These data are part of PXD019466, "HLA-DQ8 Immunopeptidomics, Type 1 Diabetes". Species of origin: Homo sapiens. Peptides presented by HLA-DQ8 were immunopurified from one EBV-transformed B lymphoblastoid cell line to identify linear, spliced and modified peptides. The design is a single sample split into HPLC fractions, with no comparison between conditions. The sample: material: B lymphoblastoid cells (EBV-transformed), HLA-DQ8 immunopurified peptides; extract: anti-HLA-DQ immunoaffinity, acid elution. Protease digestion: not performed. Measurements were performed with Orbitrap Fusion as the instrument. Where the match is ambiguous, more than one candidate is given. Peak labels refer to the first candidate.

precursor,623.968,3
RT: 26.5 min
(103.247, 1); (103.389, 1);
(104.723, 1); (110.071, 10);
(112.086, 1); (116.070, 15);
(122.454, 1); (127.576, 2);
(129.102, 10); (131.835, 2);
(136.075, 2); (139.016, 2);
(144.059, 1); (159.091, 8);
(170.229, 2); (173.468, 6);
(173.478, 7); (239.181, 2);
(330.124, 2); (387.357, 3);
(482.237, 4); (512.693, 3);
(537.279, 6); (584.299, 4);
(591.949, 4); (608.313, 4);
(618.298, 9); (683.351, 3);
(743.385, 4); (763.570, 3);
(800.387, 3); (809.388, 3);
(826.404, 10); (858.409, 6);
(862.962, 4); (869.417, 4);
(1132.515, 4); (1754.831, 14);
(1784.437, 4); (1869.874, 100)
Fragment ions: imm(H) = 110.071, y1 = 116.070, imm(Y) = 136.075, imm(W) = 159.091, y5 = 482.237, b5 = 537.279, b6 = 608.313, p-NH3 3+ = 618.298, b15-H2O 2+ = 800.387, b15 2+ = 809.388, y8 = 826.404, b8 = 858.409, b16 = 1754.831
Suggested sequence: KGDHVAYSWSEKAGTHP (probable)
PTMs: none
Formula: C83H120N24O26
Cleavages seen: 7 of 16
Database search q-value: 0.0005
Protein: Signaling lymphocytic activation molecule (SLAMF1, Q13291)
Observed mass: 1868.882 Da
Order not fixed by the main ion series: K1-V5, Y7-S8, S10-K12, A13-T15